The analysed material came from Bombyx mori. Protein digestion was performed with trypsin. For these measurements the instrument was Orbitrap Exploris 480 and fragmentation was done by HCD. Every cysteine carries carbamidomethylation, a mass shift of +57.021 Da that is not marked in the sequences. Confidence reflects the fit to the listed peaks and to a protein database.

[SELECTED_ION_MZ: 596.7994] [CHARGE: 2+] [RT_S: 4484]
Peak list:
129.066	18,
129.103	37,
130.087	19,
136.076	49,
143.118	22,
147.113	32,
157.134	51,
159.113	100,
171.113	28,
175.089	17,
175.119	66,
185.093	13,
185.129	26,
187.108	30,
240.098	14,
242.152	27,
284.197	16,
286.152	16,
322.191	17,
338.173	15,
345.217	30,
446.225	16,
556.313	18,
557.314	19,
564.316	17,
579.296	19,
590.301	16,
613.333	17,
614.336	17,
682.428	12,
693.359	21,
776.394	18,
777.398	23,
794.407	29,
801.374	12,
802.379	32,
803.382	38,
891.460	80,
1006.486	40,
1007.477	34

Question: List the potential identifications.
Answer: SVDPTELEFR
Assignment confidence: 99%
Runners-up: none close

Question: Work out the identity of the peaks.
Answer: 159.113 = a2, 175.119 = y1, 187.108 = b2, 322.191 = y2, 564.316 = y4, 693.359 = y5, 776.394 = y6-18, 794.407 = y6, 891.460 = y7, 1006.486 = y8

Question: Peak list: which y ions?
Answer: y1, y2, y4, y5, y6, y7 and y8.